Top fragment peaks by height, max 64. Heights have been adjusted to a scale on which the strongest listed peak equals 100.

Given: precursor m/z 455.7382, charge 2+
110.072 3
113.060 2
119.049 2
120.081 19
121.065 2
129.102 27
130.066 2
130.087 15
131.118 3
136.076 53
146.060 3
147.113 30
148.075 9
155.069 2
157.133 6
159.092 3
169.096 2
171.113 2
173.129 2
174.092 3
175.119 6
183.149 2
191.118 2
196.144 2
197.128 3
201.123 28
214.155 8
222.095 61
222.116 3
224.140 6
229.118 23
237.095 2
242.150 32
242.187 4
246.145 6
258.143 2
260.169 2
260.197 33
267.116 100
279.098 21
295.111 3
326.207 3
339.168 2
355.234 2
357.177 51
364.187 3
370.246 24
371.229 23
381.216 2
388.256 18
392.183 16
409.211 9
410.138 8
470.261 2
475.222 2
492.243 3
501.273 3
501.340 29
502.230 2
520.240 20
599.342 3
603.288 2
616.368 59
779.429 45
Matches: {"MYDIQIK": "secure, 99%"}
Modified residues: none; Elemental formula: C41H67N9O12S; Monoisotopic mass: 909.4630 Da; Mass error: -1.3 ppm; Share of listed intensity explained: 78%; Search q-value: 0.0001; Species: Solanum lycopersicum; Precursor neutral mass: 909.462 Da; Order taken from the database: none
Peak identities: y1-H2O 129.102 | y1-NH3 130.087 | Y immonium 136.076 | y1 147.113 | int. DI-CO 201.123 | int. IQ-CO 214.155 | int. DI 229.118 | int. IQ 242.150 | y2-H2O 242.187 | y2 260.197 | a2 267.116 | int. YD 279.098 | b2 295.111 | int. IQI 355.234 | int. DIQ 357.177 | y3-H2O 370.246 | y3-NH3 371.229 | y6-H2O++ 381.216 | y3 388.256 | int. YDI 392.183 | b3 410.138 | int. DIQI 470.261 | y4 501.340 | int. YDIQ 520.240 | y5-NH3 599.342 | y5 616.368 | y6 779.429

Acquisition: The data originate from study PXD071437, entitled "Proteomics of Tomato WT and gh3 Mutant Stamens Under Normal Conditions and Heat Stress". The sample material stems from Solanum lycopersicum. Cleaved with trypsin. Which instrument? Q Exactive.